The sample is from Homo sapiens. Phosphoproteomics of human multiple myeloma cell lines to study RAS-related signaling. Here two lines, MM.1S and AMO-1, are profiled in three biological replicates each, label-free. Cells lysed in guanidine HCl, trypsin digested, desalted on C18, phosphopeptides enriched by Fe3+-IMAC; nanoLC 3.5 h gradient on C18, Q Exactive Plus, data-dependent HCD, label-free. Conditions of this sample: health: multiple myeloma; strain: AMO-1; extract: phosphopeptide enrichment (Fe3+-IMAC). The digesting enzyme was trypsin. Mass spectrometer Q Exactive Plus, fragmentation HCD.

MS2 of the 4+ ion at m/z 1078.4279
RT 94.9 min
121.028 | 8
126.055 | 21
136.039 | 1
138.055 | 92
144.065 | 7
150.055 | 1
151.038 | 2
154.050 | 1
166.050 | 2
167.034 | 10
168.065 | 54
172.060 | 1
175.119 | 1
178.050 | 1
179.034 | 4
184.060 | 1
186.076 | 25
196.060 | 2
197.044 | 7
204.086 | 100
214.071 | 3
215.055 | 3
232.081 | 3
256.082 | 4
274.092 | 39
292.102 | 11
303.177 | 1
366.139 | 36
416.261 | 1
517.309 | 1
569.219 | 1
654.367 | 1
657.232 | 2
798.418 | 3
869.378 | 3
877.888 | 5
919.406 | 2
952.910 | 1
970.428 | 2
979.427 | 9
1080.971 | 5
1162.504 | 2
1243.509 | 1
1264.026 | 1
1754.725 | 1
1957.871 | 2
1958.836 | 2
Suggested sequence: GYYNQSEDGSHTLQR, glycosylated (about 2556 Da of glycan, composition uncertain) - 90%
Observed mass: 4309.682 Da
Labelled peaks:
m/z 138.06: ox HexNAc fragment
m/z 144.07: ox HexNAc fragment
m/z 168.07: ox HexNAc-2H2O
m/z 175.12: y1
m/z 186.08: ox HexNAc-H2O
m/z 204.09: ox HexNAc
m/z 303.18: y2
m/z 366.14: ox HexHexNAc
m/z 416.26: y3
m/z 517.31: y4
m/z 654.37: y5
m/z 798.42: y7
m/z 877.89: Y0++
m/z 979.43: Y1++
m/z 1080.97: Y2++